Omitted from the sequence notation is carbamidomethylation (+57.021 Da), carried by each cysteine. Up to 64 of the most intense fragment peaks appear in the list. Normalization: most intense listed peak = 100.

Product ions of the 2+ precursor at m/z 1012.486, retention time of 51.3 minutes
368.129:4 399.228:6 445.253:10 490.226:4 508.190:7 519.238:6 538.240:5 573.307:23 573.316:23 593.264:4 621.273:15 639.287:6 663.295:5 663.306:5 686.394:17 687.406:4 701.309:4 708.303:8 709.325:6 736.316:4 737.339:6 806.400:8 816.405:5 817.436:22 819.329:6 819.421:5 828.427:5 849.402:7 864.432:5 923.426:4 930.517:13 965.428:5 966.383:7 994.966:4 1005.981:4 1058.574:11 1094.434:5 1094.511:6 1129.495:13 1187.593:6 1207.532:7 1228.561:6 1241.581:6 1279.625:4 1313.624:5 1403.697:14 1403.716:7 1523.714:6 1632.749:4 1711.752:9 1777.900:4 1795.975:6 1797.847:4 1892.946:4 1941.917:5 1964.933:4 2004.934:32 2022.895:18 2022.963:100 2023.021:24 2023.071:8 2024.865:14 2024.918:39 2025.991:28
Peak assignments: 445.253 y(4)+ | 573.307 y(5)+ +Q | 686.394 y(6)+ +I | 817.436 y(7)+ +M | 930.517 y(8)+ +L | 1058.574 y(9)+ +Q | 1403.697 y(12)+ +SEE | 1777.900 y(15)+ +FNL | 1892.946 y(16)+ +D | 508.190 b(4)+ | 621.273 b(5)+ +L | 708.303 b(6)+ +S | 966.383 b(8)+ +EE | 1094.434 b(9)+ +Q | 1207.532 b(10)+ +L | 819.329 b(7)-H2O+
Putative peptide: MDFNLSEEQLMIQQAAR
Confidence: 99%
Close rivals: none
Elemental formula: C85H138N24O29S2
Observed mass: 2022.957 Da
Stretches of unproven order: F3-N4, Q14-R17

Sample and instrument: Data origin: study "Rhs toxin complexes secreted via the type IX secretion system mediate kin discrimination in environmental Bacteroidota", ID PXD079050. Derived from Chryseobacterium nematophagum. The sample: material: culture supernatant (secreted proteins); time: overnight culture; extract: TCA precipitation. The protease here was trypsin. Instrument used: timsTOF HT.